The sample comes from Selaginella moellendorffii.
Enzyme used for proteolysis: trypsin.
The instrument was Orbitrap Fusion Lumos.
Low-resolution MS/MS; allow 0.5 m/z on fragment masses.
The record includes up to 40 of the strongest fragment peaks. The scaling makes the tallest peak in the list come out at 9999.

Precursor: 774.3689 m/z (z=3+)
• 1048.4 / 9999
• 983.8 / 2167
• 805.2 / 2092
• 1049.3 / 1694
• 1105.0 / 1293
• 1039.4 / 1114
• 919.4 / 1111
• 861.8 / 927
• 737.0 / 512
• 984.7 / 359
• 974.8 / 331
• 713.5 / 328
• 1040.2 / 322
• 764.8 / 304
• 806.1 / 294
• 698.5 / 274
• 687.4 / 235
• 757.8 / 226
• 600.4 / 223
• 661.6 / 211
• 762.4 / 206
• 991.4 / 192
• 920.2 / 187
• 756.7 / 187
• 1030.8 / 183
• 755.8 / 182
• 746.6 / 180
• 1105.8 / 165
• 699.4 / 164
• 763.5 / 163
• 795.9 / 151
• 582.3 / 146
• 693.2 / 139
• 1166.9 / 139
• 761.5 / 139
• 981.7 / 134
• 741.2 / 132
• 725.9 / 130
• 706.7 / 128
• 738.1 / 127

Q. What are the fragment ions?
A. {"y19(2+)": 1048.4, "y18(2+)": 983.8, "y15(2+)": 805.2, "y20(2+)": 1105.0, "y19-18(2+) or y19-17(2+)": 1039.4, "y17(2+)": 919.4, "y16(2+)": 861.8, "y20(3+)": 737.0, "b6": 713.5, "b5": 600.4, "y12(2+)": 661.6}

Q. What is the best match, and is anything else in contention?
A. {"ILEEDLGTEFEASAFNHGVDK": 0.99}

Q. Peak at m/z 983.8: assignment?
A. mz=983.8; ion=y18(2+); description=the last 18 residues (EDLGTEFEASAFNHGVDK), charge 2+

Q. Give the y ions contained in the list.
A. y12, y15, y16, y17, y18, y19 and y20.

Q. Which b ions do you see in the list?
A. b5 and b6.

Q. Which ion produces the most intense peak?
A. For m/z 1048.4, the assignment is y19(2+): the last 19 residues (EEDLGTEFEASAFNHGVDK), charge 2+.